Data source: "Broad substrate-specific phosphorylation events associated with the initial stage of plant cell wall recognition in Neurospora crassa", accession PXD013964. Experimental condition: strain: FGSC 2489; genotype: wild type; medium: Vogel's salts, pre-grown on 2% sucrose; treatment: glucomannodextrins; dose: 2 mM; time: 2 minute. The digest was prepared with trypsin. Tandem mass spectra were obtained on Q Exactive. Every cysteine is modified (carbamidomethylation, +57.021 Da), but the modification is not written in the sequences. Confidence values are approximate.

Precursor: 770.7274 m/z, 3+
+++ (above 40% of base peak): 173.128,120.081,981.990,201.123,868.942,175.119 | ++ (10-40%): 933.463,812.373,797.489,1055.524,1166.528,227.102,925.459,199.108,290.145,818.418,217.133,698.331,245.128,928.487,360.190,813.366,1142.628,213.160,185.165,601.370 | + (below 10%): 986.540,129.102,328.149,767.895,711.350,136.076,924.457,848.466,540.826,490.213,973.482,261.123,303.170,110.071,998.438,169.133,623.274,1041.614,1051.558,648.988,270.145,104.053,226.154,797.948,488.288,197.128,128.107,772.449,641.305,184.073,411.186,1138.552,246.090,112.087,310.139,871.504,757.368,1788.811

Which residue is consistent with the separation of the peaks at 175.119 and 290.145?
Delta = 115.026; match: aspartate (D) (residue mass 115.027).

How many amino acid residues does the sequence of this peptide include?
Residues: 20.

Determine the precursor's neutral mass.
2309.160 Da, i.e. (m/z − 1.00728) × 3.

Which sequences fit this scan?
SIFPETTIVRPAPMFGFEDR
Posterior probability: 99%
Could also be: none found

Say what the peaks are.
y(1) = 175.119, y(2) = 290.145, y(5) = 623.274, y(8) = 998.438, y(10) = 1166.528, y(12)(2+) = 711.350, y(13)(2+) = 767.895, y(14)(2+) = 818.418, y(15)(2+) = 868.942, y(16)(2+) = 933.463, y(17)(2+) = 981.990, y(18)(2+) = 1055.524, b(2) = 201.123, y(16)-H2O(2+) = 924.457, y(17)-NH3(2+) = 973.482, a(2) = 173.128, internal-IV-CO = 185.165, internal-PE-CO = 199.108, internal-IV = 213.160, internal-FP-CO = 217.133, internal-PE = 227.102, internal-FP = 245.128, internal-PET-H2O = 310.139, internal-PET = 328.149, M immonium = 104.053, R-NH3 immonium = 112.087, F immonium = 120.081

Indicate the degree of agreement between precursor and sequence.
The mass error is +3.9 ppm, as the calculated m/z is 770.7244.

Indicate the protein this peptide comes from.
NADH-ubiquinone oxidoreductase 40 kDa subunit, mitochondrial (nuo40, P25284), residues 190 to 209.